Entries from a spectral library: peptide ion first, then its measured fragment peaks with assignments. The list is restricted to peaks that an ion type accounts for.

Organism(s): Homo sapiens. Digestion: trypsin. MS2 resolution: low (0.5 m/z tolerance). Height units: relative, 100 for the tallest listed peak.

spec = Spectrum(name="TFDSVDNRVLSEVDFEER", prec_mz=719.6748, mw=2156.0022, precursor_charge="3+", mz_array=[221.25, 286.34, 364.36, 433.19, 508.95, 550.28, 565.46, 574.41, 580.59, 618.09, 682.50, 695.50, 696.40, 732.32, 746.94, 789.65, 794.54, 804.67, 854.31, 897.58, 923.59, 946.20, 955.23, 1010.62, 1011.81, 1028.91, 1034.69, 1123.64, 1124.62, 1147.75], intensity_array=[4, 2, 5, 11, 6, 7, 12, 25, 13, 10, 27, 49, 8, 19, 25, 6, 33, 35, 16, 12, 14, 13, 100, 36, 6, 9, 10, 6, 3, 11], ion=["a2", "y2-H2O", "b3", "y3 or b4-H2O", "b9-H2O 2+", "b5", "b10-H2O 2+", "b10 2+", "y4", "b11 2+", "b12 2+", "y5", "y5 isotope", "b13 2+", "y12 2+", "b14 2+", "y6", "y13 2+", "y14 2+ or b15-H2O 2+", "y15 2+", "y7", "y16-H2O 2+", "y16 2+", "y8", "y8 isotope", "y17 2+", "b9", "y9", "y9 isotope", "b10"])
Reliability: almost certain, 99%

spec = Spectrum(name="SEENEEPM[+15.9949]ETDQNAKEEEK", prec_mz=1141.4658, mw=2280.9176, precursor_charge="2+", mz_array=[405.42, 589.02, 783.06, 838.67, 912.20, 958.55, 960.17, 1191.56, 1418.71, 1564.81, 1565.96, 1602.72], intensity_array=[9, 22, 8, 26, 28, 16, 23, 17, 18, 100, 16, 12], ion=["y3", "b5", "y13 2+", "y14-H2O 2+", "y15 2+", "y8-NH3", "y16-H2O 2+", "y10", "b12-NH3", "y13", "y13 isotope", "b14-H2O"])
Reliability: almost certain, 99%